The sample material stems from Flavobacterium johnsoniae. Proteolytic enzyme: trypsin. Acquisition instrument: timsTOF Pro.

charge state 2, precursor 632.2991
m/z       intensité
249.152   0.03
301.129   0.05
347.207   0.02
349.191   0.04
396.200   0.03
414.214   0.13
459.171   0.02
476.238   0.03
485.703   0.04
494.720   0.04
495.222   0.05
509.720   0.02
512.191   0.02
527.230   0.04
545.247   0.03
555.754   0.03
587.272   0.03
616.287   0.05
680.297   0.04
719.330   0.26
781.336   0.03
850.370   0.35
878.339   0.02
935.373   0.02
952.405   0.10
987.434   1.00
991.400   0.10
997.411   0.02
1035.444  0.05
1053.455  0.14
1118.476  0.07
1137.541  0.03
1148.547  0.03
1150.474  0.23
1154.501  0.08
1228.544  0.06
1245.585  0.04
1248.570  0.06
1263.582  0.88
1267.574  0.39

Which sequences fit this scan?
{"IYHMNEEATR": "99%"}

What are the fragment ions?
y8 = 987.434 | parent = 1263.582 | y7 = 850.370 | y6 = 719.330 | y9 = 1150.474 | b3 = 414.214 | YH internal = 301.129 | b8-H2O++ = 485.703 | b8++ = 494.720 | b3-H2O = 396.200 | b4 = 545.247 | y5-H2O = 587.272 | y4 = 476.238 | y3 = 347.207 | HMNE internal = 512.191

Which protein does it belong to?
DUF4254 domain-containing protein (SAMN05444388_101901, A0A1M6PUS6), residues 126 to 135.

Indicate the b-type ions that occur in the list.
b3, b4 and b8.

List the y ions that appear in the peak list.
y3, y4, y6, y7, y8 and y9.